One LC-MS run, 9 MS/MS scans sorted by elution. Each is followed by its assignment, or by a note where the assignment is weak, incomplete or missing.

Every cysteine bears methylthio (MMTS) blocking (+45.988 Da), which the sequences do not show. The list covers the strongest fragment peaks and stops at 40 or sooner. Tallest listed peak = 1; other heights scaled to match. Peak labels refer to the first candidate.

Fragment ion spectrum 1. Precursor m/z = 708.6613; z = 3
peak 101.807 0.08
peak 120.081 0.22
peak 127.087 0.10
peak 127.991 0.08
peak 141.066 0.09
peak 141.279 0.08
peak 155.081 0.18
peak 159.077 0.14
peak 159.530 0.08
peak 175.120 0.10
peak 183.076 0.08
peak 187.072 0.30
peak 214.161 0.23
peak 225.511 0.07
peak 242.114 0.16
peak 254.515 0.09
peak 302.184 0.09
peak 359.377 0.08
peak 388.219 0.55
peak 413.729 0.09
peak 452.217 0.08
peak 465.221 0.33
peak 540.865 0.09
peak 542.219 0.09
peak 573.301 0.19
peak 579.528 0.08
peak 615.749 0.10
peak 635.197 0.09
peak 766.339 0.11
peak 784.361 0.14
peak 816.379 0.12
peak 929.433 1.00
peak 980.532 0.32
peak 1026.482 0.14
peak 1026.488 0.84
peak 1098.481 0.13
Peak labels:
388.22,y4
573.30,y6 +GQ
816.38,y9 +GAD
929.43,y10 +P[Oxidation]
465.22,y10^2
1026.49,y11 +P
187.07,b2 +GE
766.34,b9
1098.48,b13
159.08,a2
127.09,internal GP-28
155.08,internal GP
242.11,internal QP[Oxidation]
452.22,internal P[Oxidation]P[Oxidation]GPA
542.22,internal P[Oxidation]GADGQ
120.08,imm(F)
Proposed sequence: GEAGP[Oxidation]P[Oxidation]GPAGFAGPP[Oxidation]GADGQP[Oxidation]GAK
Assignment confidence: unlikely
Lower-ranked matches: GEAGPP[Oxidation]GP[Oxidation]AGFAGPP[Oxidation]GADGQP[Oxidation]GAK (unlikely)

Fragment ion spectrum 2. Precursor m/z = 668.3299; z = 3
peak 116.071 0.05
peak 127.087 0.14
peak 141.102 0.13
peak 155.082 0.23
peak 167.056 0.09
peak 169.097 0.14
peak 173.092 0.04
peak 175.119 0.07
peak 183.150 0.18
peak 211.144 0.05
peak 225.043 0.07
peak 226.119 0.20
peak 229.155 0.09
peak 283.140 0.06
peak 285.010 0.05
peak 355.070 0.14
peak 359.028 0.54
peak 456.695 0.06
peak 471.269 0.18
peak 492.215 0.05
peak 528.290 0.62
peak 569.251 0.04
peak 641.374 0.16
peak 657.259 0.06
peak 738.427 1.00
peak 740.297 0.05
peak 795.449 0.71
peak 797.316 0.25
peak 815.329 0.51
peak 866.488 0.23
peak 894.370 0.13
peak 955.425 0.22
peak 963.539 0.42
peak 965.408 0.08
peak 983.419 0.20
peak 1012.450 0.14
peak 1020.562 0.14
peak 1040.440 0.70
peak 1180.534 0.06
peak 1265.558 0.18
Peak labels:
175.12,y1 +R
471.27,y5
528.29,y6 +G
641.37,y7 +I
738.43,y8 +P
795.45,y9 +G
866.49,y10 +A
963.54,y11 +P
1020.56,y12 +G
657.26,b6
815.33,b8 +TG
456.70,b9^2 +P
983.42,b10 +A
492.22,b10^2
1040.44,b11 +G
569.25,b12^2 +P
1265.56,b14 +AG
740.30,b7-18
797.32,b8-18
894.37,b9-18
965.41,b10-18
955.43,a10
1012.45,a11
127.09,internal GP-28
141.10,internal PA-28
155.08,internal GP
169.10,internal PA
183.15,internal PI-28
211.14,internal PI
226.12,internal GPA
283.14,internal GPAG
Proposed sequence: [Formyl]-NGDRGETGPAGPAGPIGPAGAR
Assignment confidence: likely

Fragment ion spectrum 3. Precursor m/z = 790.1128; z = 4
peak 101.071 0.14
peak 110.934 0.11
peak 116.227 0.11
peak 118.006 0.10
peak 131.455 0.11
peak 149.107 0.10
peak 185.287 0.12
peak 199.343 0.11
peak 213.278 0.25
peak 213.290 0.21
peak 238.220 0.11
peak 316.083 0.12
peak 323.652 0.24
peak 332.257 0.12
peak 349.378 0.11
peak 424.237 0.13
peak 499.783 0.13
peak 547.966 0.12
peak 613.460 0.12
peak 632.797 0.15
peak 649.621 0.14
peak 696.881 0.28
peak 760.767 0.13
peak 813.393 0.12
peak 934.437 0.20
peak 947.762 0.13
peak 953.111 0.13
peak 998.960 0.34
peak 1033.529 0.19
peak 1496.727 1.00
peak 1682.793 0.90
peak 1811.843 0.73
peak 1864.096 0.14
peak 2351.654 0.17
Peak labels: none made
Proposed sequence: no peptide assigned

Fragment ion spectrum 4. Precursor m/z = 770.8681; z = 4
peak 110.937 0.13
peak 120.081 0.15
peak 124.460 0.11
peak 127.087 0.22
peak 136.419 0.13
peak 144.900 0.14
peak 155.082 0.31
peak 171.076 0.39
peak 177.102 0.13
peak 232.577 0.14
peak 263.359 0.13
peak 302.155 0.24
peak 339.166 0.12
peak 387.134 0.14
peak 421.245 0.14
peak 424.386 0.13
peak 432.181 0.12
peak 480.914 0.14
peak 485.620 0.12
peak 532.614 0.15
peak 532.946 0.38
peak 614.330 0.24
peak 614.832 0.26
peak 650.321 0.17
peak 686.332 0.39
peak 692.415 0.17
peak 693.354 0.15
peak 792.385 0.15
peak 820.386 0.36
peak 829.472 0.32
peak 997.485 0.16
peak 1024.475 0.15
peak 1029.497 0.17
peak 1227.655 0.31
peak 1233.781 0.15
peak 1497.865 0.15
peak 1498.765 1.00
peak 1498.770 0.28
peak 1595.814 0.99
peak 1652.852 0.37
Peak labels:
692.42,y6
829.47,y7 +H
1227.66,y11
614.33,y11^2
693.35,y13^2 +GT
1498.77,y14 +P[Oxidation]
1595.81,y15 +P
532.61,y15^3
1652.85,y16 +G
686.33,y20^3
1024.48,b11
177.10,a2
127.09,internal GP-28
155.08,internal GP
171.08,internal P[Oxidation]G
120.08,imm(F)
614.83,y11^2 M+1
Proposed sequence: GFP[Oxidation]GPP[Oxidation]GPDGLP[Oxidation]GSM[Oxidation]GPP[Oxidation]GTPSVDHGFLVTR
Assignment confidence: unlikely

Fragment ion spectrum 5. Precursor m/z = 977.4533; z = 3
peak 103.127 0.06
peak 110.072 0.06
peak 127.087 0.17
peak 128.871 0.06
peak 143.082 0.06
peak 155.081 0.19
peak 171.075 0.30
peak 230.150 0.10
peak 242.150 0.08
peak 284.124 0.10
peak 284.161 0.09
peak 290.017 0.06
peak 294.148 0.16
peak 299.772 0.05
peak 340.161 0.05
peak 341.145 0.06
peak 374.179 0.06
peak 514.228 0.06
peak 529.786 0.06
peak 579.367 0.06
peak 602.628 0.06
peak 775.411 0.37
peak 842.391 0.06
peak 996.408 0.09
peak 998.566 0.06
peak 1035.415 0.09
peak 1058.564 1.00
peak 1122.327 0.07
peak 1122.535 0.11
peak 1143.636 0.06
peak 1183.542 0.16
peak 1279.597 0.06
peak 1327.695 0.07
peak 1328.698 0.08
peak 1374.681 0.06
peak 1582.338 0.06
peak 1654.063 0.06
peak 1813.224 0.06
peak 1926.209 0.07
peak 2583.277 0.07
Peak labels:
294.15,y2 +M[Oxidation]K
155.08,b2 +GP
284.12,b3 +E
341.15,b4 +G
514.23,b11^2
1183.54,b13 +VG
1035.42,b21^2
230.15,y2-64
127.09,a2
340.16,internal GPQG
110.07,imm(H)
Proposed sequence: GPEGPQGPP[Oxidation]GHVGPP[Oxidation]GPDECEILDIIM[Oxidation]K
Assignment confidence: unlikely

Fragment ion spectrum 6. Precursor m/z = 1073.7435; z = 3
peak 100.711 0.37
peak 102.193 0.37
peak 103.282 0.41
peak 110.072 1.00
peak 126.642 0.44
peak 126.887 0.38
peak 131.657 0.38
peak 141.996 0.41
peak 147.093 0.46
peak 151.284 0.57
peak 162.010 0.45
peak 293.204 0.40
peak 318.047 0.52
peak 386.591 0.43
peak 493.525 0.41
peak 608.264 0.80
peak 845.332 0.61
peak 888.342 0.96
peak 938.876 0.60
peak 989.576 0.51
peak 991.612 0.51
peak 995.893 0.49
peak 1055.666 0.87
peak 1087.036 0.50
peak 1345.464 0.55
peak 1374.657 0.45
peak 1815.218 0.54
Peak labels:
608.26,y5
1345.46,y12
888.34,b15^2
110.07,imm(H)
Proposed sequence: CNHGFILSHNNDCIDVDECATGN[Deamidated]GNLCR
Assignment confidence: possible

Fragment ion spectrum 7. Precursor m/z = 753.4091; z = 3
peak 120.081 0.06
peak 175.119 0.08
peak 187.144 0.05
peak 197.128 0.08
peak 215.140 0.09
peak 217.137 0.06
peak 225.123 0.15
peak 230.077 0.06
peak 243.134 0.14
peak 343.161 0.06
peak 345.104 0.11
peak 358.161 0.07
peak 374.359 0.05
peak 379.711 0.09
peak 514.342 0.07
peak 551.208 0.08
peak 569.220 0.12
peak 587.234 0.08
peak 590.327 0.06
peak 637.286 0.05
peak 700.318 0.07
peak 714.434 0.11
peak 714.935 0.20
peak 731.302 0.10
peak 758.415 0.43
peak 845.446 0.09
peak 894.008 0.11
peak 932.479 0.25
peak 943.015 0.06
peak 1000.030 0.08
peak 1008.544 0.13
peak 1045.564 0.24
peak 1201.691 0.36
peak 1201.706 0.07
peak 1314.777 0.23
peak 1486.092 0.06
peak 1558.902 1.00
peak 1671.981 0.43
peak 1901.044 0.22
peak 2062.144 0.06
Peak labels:
175.12,y1 +R
1201.69,y11
1314.78,y12 +I
714.43,y13^2 +L
1558.90,y14 +M
1671.98,y15 +I
894.01,y16^2 +D
1901.04,y17 +N
1008.54,y18^2 +D
243.13,b2 +[Formyl]-TL
358.16,b3 +D
587.23,b5 +ND
700.32,b6 +I
1000.03,y18-17^2
225.12,b2-18
569.22,b5-18
215.14,a2
230.08,internal DN
343.16,internal LDN
345.10,internal DND
714.94,y13^2 M+1
Proposed sequence: [Formyl]-TLDNDIMLIKLSSP[Oxidation]VTLNAR
Assignment confidence: possible

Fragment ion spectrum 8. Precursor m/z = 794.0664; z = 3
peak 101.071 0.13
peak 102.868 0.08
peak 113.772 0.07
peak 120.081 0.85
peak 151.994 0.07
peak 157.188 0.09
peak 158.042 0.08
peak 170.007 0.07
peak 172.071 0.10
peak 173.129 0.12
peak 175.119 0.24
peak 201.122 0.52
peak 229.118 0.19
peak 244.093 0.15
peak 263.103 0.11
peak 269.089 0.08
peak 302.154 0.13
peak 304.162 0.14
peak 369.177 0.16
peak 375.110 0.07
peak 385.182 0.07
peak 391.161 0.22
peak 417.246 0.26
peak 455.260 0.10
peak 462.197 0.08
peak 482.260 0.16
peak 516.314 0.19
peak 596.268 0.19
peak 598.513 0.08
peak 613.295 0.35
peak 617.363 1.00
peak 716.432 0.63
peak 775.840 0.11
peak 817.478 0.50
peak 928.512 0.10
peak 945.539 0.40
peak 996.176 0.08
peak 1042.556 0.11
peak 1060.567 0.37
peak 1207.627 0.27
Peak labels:
175.12,y1 +R
304.16,y2 +E
417.25,y3 +I
516.31,y4 +V
617.36,y5 +T
716.43,y6 +V
817.48,y7 +T
945.54,y8 +Q
1060.57,y9 +N[Deamidated]
1207.63,y10 +F
229.12,b2 +DL
613.30,b6
928.51,y8-17
1042.56,y9-18
596.27,b6-17
201.12,a2
172.07,internal NG
244.09,internal QD
263.10,internal FN[Deamidated]
385.18,internal NGNV
391.16,internal FQD
462.20,internal FQDA
101.07,imm(Q)
120.08,imm(F)
Proposed sequence: DLNGNVFQDAVFN[Deamidated]QTVTVIER
Assignment confidence: probable
PTMs: deamidation on N13; Calculated mass: 2379.1707 Da; Explained intensity: 82%

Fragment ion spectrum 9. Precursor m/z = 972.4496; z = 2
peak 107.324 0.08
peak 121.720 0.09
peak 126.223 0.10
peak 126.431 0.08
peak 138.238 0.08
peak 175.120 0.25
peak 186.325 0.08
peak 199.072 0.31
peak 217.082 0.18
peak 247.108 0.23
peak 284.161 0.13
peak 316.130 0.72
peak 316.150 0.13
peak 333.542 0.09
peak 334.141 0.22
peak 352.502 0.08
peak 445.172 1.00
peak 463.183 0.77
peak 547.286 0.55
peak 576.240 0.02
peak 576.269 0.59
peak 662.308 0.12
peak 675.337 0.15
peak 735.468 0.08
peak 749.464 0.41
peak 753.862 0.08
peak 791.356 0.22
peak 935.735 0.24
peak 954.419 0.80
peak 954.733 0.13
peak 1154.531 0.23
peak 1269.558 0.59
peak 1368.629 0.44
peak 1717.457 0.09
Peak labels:
175.12,y1 +R
547.29,y5
662.31,y6 +D
791.36,y7 +E
954.42,y8 +Y
1154.53,y10 +TV
1269.56,y11 +D
1368.63,y12 +V
247.11,b2 +[Formyl]-FA
334.14,b3 +S
463.18,b4 +E
576.27,b5 +I
675.34,b6 +V
316.13,b3-18
445.17,b4-18
199.07,internal SE-18
217.08,internal SE
316.15,internal VDT
Proposed sequence: [Formyl]-FASEIVDTVYEDGDSIR
Assignment confidence: probable
PTMs: formylation on the N-terminus; Calculated mass: 1942.8796 Da; Explained intensity: 80%

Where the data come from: The sample was sourced from Mus musculus. Recorded for this sample: strain: C57BL/6; material: pancreas; health: normal; extract: extracellular matrix proteins. Protease for the digest: trypsin. MS/MS acquired on Q Exactive HF-X.